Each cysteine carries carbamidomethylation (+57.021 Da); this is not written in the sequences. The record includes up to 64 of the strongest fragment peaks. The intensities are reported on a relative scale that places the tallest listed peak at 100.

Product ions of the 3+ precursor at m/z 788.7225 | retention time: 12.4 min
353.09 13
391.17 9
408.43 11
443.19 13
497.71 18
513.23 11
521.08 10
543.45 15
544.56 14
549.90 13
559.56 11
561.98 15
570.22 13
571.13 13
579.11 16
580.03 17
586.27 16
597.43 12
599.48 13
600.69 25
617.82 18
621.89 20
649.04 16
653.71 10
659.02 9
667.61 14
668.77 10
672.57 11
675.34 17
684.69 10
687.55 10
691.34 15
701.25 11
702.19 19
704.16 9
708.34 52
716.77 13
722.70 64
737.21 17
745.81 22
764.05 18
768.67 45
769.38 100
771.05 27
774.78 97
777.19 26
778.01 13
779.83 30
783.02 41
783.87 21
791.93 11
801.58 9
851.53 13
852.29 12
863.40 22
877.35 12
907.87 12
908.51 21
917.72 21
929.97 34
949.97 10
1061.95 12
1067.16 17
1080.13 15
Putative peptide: no confident match

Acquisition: The material is from Caenorhabditis elegans. Recorded for this sample: strain: N2; genotype: wild type; material: whole worms; time: young adult; extract: amyloid enrichment (water-recovered, NaCl-precipitated insoluble fraction). For digestion, trypsin was used. Instrument used: Orbitrap Fusion Lumos. Fragmentation used: HCD. Low-resolution MS/MS; allow 0.5 m/z on fragment masses.